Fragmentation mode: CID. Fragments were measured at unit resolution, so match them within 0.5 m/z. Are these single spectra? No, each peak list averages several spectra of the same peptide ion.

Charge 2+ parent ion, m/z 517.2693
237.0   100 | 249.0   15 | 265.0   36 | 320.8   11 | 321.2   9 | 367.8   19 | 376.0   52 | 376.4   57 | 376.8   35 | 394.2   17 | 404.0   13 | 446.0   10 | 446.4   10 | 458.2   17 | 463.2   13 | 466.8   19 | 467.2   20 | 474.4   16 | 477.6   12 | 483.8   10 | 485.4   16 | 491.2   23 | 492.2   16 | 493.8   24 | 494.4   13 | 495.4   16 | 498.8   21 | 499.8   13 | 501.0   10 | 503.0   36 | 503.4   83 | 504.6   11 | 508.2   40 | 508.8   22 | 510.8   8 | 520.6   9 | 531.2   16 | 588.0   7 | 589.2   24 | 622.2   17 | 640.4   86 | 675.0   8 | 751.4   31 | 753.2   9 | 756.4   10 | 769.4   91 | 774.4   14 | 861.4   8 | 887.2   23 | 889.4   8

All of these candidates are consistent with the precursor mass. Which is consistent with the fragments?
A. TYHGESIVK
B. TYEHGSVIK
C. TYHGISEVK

B fits best. Looking at matched b and y ions, we get 8 for A, 13 for B and 5 for C.

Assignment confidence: almost certain, 99%
Peak annotations:
ion	m/z
a2	237.0
b2	265.0
y6^2	320.8
b3	394.2
y4	446.4
y8^2	466.8
y5	503.4
precursor-H2O^2	508.2
b4	531.2
b5	588.0
y6	640.4
b6	675.0
b7-H2O	756.4
y7	769.4
b7	774.4